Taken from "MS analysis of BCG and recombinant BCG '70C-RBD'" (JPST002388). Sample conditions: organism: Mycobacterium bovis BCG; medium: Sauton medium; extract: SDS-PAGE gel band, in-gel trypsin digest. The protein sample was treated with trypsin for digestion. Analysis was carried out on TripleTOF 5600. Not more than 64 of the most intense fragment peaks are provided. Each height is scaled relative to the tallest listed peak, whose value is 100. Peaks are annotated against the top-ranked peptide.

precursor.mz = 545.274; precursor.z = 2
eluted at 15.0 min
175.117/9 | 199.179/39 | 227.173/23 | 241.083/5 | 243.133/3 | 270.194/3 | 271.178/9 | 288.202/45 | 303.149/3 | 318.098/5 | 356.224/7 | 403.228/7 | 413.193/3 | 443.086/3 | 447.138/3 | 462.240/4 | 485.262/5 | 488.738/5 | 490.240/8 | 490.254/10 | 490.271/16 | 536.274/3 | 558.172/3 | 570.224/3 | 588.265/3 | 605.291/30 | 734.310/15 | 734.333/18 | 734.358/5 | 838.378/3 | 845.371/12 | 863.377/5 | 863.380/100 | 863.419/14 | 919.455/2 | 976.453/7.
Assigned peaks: 175.117 [y1], 288.202 [y2], 403.228 [y3], 490.254 [y4], 605.291 [y5], 303.149 [y5 2+], 734.333 [y6], 863.377 [y7], 976.453 [y8], 488.738 [y8 2+], 227.173 [b2], 356.224 [b3], 485.262 [b4], 270.194 [y2-H2O], 271.178 [y2-NH3], 588.265 [y5-NH3], 845.371 [y7-H2O], 199.179 [a2], 536.274 [p-H2O 2+], 243.133 [internal-IE], 447.138 [internal-EN(deam)SD]
Match: LIEEN(deam)SDLR
Chance of being right: 99%
Other possibilities: none in contention
Modified residues: deamidation on N5
Formula: C45H76N12O19
Backbone bonds with an ion: 8 of 8
Observed mass: 1088.533 Da
Order taken from the database: none